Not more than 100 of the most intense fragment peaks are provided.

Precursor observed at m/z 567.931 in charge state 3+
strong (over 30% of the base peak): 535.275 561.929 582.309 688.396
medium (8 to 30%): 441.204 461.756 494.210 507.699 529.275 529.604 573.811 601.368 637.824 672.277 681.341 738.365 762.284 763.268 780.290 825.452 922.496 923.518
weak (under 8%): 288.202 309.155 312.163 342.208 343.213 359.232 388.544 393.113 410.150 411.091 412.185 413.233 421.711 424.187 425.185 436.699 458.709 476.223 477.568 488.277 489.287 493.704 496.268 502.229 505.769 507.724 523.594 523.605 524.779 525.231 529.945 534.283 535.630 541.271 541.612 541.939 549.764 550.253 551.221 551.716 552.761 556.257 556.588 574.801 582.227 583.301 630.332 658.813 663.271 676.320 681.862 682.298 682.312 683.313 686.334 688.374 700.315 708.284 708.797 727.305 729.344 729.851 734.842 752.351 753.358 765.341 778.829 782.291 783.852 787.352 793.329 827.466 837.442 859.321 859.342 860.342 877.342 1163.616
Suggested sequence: KNS[Phospho]EPGSPHSLEALR [almost certain, 98%]
Modified residues: phosphorylation on S3 | Molecular formula: C68H113N22O27P | Matched intensity: 64% | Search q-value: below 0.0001 | Taxon: Homo sapiens | Precursor neutral mass: 1700.771 Da | Residues the ladder does not order: N2-S3, P5-S7, L14-R15
Assigned peaks: y2 288.20, b3-H3PO4 312.16, y3-NH3 342.21, b3-NH3 393.11, b3 410.15, internal NS[Phospho]E 411.09, y7 2+ 413.23, b4-H3PO4 441.20, b9-H3PO4 2+ 458.71, y8 2+ 461.76, internal PGSPH 476.22, y4 488.28, y9-H2O 2+ 496.27, b10-H3PO4 2+ 502.23, b9 2+ 507.70, y10-H2O 2+ 524.78, parent-H3PO4 3+ 535.28, b10 2+ 551.22, parent-H2O 3+ 561.93, y11 2+ 582.31, y5 601.37, y12-H2O 2+ 637.82, b13-H3PO4 2+ 658.81, b12-H2O 2+ 663.27, b12 2+ 672.28, y13-H3PO4 2+ 681.34, b7-H3PO4 682.31, y6 688.40, y14-H3PO4 2+ 738.37, b7-H2O 762.28, b7-NH3 763.27, y14-NH3 2+ 778.83, b7 780.29, y14 2+ 787.35, y7 825.45, b8-H2O 859.34, b8 877.34, y8 922.50, y11 1163.62

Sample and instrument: Sample origin: Homo sapiens. Proteolytic enzyme: trypsin. The peptides were measured on autoflex.